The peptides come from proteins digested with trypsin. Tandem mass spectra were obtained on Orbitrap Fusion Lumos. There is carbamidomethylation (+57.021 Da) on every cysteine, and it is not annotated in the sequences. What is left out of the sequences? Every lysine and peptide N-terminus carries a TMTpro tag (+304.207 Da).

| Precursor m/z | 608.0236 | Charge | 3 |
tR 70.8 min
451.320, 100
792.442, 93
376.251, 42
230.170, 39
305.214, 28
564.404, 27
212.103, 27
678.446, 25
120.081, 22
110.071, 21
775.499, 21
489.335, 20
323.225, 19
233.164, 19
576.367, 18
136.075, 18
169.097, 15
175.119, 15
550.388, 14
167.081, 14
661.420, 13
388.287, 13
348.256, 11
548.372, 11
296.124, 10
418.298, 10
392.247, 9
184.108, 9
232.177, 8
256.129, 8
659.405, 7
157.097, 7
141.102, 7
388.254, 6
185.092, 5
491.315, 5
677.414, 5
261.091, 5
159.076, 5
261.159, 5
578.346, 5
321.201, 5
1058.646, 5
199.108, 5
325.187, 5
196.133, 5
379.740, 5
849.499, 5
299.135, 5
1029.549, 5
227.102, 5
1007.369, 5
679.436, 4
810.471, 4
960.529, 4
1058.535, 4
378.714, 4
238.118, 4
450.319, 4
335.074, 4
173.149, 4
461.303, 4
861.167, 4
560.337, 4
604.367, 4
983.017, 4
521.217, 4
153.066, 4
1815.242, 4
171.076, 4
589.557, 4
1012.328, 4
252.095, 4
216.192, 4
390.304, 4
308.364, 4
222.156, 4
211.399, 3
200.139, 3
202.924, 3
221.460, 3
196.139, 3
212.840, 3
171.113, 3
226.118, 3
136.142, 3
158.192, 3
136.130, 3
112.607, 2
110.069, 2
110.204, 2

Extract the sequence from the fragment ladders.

The precursor at m/z 608.0236, charge 3+, has a neutral mass of 1821.049 Da.

y-ion series, C-terminus onward, starting at 19.018 (water plus a proton):
y1 451.320: +432.302 = K(+304.21)
y2 564.404: +113.084 = L/I
y3 678.446: +114.042 = N
y4 775.499: +97.053 = P
Between the last y ion and the whole peptide (MH+): 1046.56 = unidentified residues

For the b series, read from the N-terminus and start from a proton (1.007):
b1 376.251: +375.244 = A with the terminal +304.21
b2 489.335: +113.084 = L/I
b3 576.367: +87.032 = S
b4 677.414: +101.047 = T
b5 792.442: +115.028 = D
b7 960.529: +168.087 = possibly A + P (order not shown)

Across the two ladders, b 960.529 to the complement of y 775.499: 87.04 = S

Sequence with mass gaps: ALSTD[gap 168.087]SPNLK. L is written for L/I.

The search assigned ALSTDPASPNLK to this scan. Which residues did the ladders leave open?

168.087 = PA (calculated 168.090)
Whole peptide: calculated 1821.049 Da, measured 1821.049.

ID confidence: 0.99
Assigned peaks: int PA-CO 141.102, int SP-CO 157.097, int AS 159.076, int SP-H2O 167.081, int PA 169.097, int PN-CO 184.108, int SP 185.092, int PN 212.103, int PAS-H2O 238.118, int PAS 256.129, int SPN 299.135, cleaved tag 305.214, int PNL 325.187, a1 348.256, b1 376.251, y4-NH3++ 379.740, y4++ 388.254, y1 451.320, b2 489.335, a3 548.372, y2 564.404, b3 576.367, b4-H2O 659.405, y3-NH3 661.420, b4 677.414, y3 678.446, y4 775.499, b5 792.442, b7 960.529, b8-H2O 1029.549